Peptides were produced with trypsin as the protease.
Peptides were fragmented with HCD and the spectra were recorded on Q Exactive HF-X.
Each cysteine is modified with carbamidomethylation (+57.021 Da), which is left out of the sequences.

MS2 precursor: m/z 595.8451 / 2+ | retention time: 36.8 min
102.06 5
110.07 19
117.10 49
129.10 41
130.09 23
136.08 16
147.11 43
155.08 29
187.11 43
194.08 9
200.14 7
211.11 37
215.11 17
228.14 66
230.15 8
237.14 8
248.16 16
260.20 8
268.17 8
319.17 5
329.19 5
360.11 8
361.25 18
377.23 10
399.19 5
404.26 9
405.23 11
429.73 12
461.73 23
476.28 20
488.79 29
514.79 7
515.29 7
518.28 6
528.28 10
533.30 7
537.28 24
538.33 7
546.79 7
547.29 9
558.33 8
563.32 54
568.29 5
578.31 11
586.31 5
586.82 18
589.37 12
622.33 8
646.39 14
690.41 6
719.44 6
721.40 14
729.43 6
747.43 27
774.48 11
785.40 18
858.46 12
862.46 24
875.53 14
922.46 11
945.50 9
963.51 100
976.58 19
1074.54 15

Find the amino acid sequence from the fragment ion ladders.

The precursor has m/z 595.8451 and charge 2+, which gives a neutral mass of 1189.676 Da.

y-ion ladder, read starting at the C-terminus, from H2O plus a proton (19.018):
y1 147.11: +128.09 = K
y2 248.16: +101.05 = T
y ion 404.26: +156.10 = a gap (could be R, or G + V, in either order)
y ion 533.30: +129.04 = E
y ion 646.39: +113.09 = L/I
y ion 774.48: +128.09 = K
y ion 875.53: +101.05 = T
y ion 976.58: +101.05 = T
From the end of the y ladder to the whole peptide (MH+): 214.10 = a gap (could be D + V, in either order)

Partial sequence: <gap 214.10>TTKLE<gap 156.10>TK. L stands for leucine or isoleucine, which have the same mass.

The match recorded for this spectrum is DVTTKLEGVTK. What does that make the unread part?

DV weighs 214.095, for the gap of 214.10.
GV weighs 156.090, for the gap of 156.10.
Whole peptide: calculated 1189.655 Da, measured 1189.676.

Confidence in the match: 99%
Assigned peaks: y1 147.11; a2 187.11; y1-H2O 129.10; y9^2 488.79; y1-NH3 130.09; y9 976.58; b2 215.11; y2 248.16; y6 646.39; y8 875.53; y7 774.48; b5-NH3 528.28; y4 404.26; y2-H2O 230.15; y10^2 538.33; y5-H2O 515.29; y5 533.30; b4-H2O 399.19; immonium E 102.06